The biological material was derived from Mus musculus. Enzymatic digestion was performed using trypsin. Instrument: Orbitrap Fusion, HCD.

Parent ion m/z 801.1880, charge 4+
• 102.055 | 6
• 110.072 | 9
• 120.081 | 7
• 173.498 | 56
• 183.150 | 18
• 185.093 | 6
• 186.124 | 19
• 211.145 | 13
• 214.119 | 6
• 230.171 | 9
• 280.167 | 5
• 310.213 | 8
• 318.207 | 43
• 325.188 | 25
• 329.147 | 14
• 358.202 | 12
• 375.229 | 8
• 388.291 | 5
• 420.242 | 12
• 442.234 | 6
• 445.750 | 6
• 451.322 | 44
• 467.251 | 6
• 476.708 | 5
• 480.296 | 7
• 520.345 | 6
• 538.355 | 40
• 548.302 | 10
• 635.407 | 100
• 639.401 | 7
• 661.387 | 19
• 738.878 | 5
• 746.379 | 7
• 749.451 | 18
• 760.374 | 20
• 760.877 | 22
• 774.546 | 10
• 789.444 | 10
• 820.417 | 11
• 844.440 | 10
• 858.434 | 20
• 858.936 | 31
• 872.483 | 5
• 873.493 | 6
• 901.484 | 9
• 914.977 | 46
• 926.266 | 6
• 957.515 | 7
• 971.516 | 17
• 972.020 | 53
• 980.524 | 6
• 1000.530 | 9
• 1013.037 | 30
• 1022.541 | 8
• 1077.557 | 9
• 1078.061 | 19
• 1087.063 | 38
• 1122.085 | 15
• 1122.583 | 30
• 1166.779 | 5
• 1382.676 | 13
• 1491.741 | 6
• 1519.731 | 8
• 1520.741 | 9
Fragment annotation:
ion	m/z
y(1) +K(tmtpro)	451.322
y(2) +S	538.355
y(3) +P	635.407
y(3)(2+)	318.207
y(4) +N	749.451
y(4)(2+)	375.229
y(6)(2+) +PL	480.296
b(1) +(tmtpro)-D	420.242
b(2) +Q	548.302
b(3) +L	661.387
b(4) +Q	789.444
b(9)	1382.676
b(10) +H	1519.731
b(10)(2+)	760.374
b(12)(2+) +PV	858.434
b(13)(2+) +L	914.977
b(14)(2+) +L	971.516
b(17)(2+) +TEA	1122.085
y(2)-H2O	520.345
b(5)-H2O	872.483
b(15)-H2O(2+)	1013.037
b(16)-H2O(2+)	1077.557
b(16)-NH3(2+)	1078.061
a(10)	1491.741
int PL-CO	183.150
int PS	185.093
int PL	211.145
int PVL	310.213
int PLN	325.188
imm E	102.055
imm H	110.072
imm F	120.081
b(10)(2+) iso1	760.877
b(12)(2+) iso1	858.936
b(5)-H2O iso1	873.493
b(17)(2+) iso1	1122.583
b(10) iso1	1520.741
Putative peptide: (tmtpro)-DQLQTFSEEHPVLLTEAPLNPSK(tmtpro) (very high, 99%)
Modified residues: a TMTpro tag on the N-terminus and a TMTpro tag on K23; Elemental formula: C131[13C]14H231N31[15N]4O45; Theoretical neutral mass: 3200.7214 Da; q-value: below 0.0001; Protein: Beta-centractin (Actr1b, Q8R5C5); Protein positions: 97-119; Residues the ladder does not order: T5-E9, P11-V12, T15-A17, P18-L19